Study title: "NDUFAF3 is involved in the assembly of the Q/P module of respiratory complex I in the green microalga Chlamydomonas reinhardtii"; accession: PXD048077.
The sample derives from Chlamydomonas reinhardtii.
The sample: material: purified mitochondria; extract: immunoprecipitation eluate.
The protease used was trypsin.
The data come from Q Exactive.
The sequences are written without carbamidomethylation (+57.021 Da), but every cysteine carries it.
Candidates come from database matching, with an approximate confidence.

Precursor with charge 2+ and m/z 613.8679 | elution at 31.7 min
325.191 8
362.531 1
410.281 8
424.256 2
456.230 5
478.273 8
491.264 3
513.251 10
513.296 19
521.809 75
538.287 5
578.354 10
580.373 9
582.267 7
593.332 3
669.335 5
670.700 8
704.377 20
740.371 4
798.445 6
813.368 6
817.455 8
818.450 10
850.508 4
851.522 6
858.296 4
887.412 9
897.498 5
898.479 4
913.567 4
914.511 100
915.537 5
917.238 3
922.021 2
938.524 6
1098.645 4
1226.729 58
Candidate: AIKPLGGVNMVK
How sure: 0.99
Lower-ranked matches: none in contention
Modifications: none | Formula: C55H99N15O14S | Precursor mass error: -0.3 ppm | Share of listed intensity explained: 71%
Matched peaks:
325.191 8 n/a
362.531 1 n/a
410.281 8 b4+
424.256 2 int PLGGV
456.230 5 n/a
478.273 8 n/a
491.264 3 y4+
513.251 10 n/a
513.296 19 y10-NH3++
521.809 75 y10++
538.287 5 n/a
578.354 10 y11++
580.373 9 b6+
582.267 7 n/a
593.332 3 n/a
669.335 5 n/a
670.700 8 n/a
704.377 20 y7+
740.371 4 n/a
798.445 6 n/a
813.368 6 n/a
817.455 8 y8+
818.450 10 n/a
850.508 4 b9+
851.522 6 n/a
858.296 4 n/a
887.412 9 n/a
897.498 5 y9-NH3+
898.479 4 n/a
913.567 4 n/a
914.511 100 y9+
915.537 5 n/a
917.238 3 n/a
922.021 2 n/a
938.524 6 n/a
1098.645 4 n/a
1226.729 58 prec+